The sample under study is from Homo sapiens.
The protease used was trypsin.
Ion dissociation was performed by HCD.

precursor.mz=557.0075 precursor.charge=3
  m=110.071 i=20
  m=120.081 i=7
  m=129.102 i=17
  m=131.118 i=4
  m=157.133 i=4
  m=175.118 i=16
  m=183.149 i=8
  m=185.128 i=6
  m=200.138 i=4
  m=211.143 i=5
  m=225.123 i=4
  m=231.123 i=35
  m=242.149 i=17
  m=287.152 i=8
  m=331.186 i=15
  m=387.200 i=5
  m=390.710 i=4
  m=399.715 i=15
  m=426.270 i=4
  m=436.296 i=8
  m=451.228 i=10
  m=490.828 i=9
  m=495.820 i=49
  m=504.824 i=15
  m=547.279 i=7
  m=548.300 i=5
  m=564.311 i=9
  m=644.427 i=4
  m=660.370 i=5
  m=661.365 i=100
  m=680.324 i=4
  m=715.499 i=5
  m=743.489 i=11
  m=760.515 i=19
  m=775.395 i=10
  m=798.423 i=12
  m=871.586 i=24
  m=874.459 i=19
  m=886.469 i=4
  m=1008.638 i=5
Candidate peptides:
  FRIKVVKHPIFER (99%)
Modifications: none; Molecular formula: C80H129N23O16; Mass error: +1.1 ppm; Explained intensity: 66%; Cleavages seen: 7 of 12; Species: Homo sapiens; Neutral mass: 1668.001 Da
Assignments: 110.071 immonium H, 120.081 immonium F, 175.118 y1, 183.149 int PI-28, 211.143 int PI, 287.152 b2-17, 331.186 y5^2, 390.710 y6-18^2, 399.715 y6^2, 436.296 b7^2, 451.228 y3, 495.820 b8-18^2, 504.824 b8^2, 564.311 y4, 644.427 b5, 661.365 y5, 715.499 a6, 743.489 b6, 798.423 y6, 871.586 b7, 1008.638 b8